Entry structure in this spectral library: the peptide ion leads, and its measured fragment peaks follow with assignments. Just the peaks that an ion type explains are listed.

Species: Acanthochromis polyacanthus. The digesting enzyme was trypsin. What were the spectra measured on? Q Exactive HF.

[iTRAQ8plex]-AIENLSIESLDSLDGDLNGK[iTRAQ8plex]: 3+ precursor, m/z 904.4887
508.337 / 100 (y2)
932.529 / 60 (b6)
845.499 / 56 (b5)
376.245 / 56 (b1)
914.521 / 55 (b6-H2O)
451.316 / 49 (y1)
732.417 / 46 (b4)
489.332 / 36 (b2)
1174.667 / 34 (b8)
618.374 / 30 (b3)
1045.615 / 26 (b7)
1027.613 / 24 (b7-H2O)
316.150 / 23 (int(SLD))
298.139 / 23 (int(SLD-H2O))
312.156 / 21 (int(SIE-H2O))
1243.670 / 20 (b9-H2O)
1028.598 / 17 (b7-NH3)
330.165 / 10 (int(SIE))
1261.681 / 10 (b9)
445.193 / 7 (int(ESLD))
Assignment confidence: confident, 99%

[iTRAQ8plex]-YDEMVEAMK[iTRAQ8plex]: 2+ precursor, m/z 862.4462
583.299 / 100 (b2)
451.316 / 73 (y1)
468.274 / 59 (b1)
843.384 / 56 (b4)
712.344 / 54 (b3)
1142.540 / 42 (b7)
942.453 / 40 (b5)
1071.495 / 38 (b6)
305.210 / 38 (intact tag)
653.394 / 33 (y3)
440.279 / 24 (a1)
582.366 / 23 (y2)
782.438 / 23 (y4)
1141.587 / 17 (y7)
1273.568 / 16 (b8)
1256.612 / 15 (y8)
881.507 / 14 (y5)
815.391 / 13 (a4)
104.053 / 13 (Imm-M)
1012.540 / 9 (y6)
684.345 / 9 (a3)
914.454 / 8 (a5)
136.076 / 6 (Imm-Y)
229.119 / 6 (int(VE))
764.426 / 6 (y4-H2O)
Assignment confidence: confident, 99%

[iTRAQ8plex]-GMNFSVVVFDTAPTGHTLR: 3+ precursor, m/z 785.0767
781.432 / 100 (y7)
110.072 / 76 (Imm-H)
940.485 / 59 (b6)
175.119 / 56 (y1)
823.403 / 48 (b5-H2O)
1039.554 / 44 (b7)
841.416 / 40 (b5)
607.315 / 35 (b3)
953.518 / 35 (y9)
1215.611 / 31 (y11)
1068.537 / 28 (y10)
754.385 / 24 (b4)
852.465 / 22 (y8)
1138.624 / 20 (b8)
922.466 / 19 (b6-H2O)
104.053 / 17 (Imm-M)
362.231 / 16 (b1)
1315.681 / 15 (y12 isotope)
493.276 / 14 (b2)
346.139 / 13 (int(FDT-H2O))
1314.681 / 13 (y12)
171.149 / 12 (int(VV-CO))
684.376 / 12 (y6)
199.144 / 11 (int(VV))
583.330 / 11 (y5)
391.217 / 10 (y7^2)
263.102 / 9 (int(FD))
364.150 / 8 (int(FDT))
Assignment confidence: confident, 99%